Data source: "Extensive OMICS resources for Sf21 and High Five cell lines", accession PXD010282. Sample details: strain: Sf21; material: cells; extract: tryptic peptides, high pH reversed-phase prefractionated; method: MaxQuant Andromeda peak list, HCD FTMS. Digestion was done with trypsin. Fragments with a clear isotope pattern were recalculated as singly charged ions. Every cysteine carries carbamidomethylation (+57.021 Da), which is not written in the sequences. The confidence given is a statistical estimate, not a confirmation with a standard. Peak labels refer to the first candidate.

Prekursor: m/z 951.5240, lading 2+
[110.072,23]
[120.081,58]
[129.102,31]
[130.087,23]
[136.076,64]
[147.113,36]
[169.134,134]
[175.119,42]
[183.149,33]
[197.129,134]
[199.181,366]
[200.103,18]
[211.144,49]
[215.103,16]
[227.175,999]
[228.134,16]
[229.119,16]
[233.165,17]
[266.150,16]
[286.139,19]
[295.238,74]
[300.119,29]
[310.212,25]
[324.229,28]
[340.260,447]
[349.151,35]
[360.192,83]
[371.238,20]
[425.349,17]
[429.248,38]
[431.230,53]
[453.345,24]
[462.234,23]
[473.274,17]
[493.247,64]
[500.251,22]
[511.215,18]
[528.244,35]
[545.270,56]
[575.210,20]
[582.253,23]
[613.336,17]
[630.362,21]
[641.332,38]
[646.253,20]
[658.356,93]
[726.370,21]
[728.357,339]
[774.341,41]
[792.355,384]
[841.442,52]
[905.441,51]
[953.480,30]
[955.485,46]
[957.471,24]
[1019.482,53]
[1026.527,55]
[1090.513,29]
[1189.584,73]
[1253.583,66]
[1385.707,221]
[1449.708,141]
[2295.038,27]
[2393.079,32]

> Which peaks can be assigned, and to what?
147.113: y1; 493.247: y4; 792.355: y7; 905.441: y8; 1019.482: y9; 1090.513: y10; 1253.583: y11; 1449.708: y13; 227.175: b2; 340.260: b3; 453.345: b4; 129.102: y1-18; 130.087: y1-17; 429.248: y4-64; 728.357: y7-64; 774.341: y7-18; 841.442: y8-64; 955.485: y9-64; 1026.527: y10-64; 1189.584: y11-64; 1385.707: y13-64; 199.181: a2; 425.349: a4; 169.134: internal PV-28; 183.149: internal LP-28; 197.129: internal PV; 200.103: internal QA; 211.144: internal LP; 228.134: internal NL; 300.119: internal PSD; 310.212: internal LPV; 324.229: internal ILP; 349.151: internal YAN; 360.192: internal PVY; 431.230: internal PVYA; 462.234: internal YANL; 473.274: internal LPVY; 545.270: internal PVYAN; 575.210: internal PSDM[+15.9949]Q; 646.253: internal PSDM[+15.9949]QA; 658.356: internal PVYANL; 136.076: imm(Y)

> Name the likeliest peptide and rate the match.
LIILPVYANLPSDM[+15.9949]QAK
Assignment confidence: very high, 99%

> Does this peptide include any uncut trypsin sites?
Zero missed sites.

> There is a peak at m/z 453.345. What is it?
m/z 453.345 is identified as b4, representing the first 4 residues (LIIL), charge 1+.

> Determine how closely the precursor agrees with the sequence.
Since the calculated m/z is 951.5239, the error works out to +0.1 ppm.

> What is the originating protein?
RNA helicase (LOC118273201, A0A2H1WMD2, Spodoptera frugiperda), residues 485 to 501 (not unique: other genes encoding it, 1).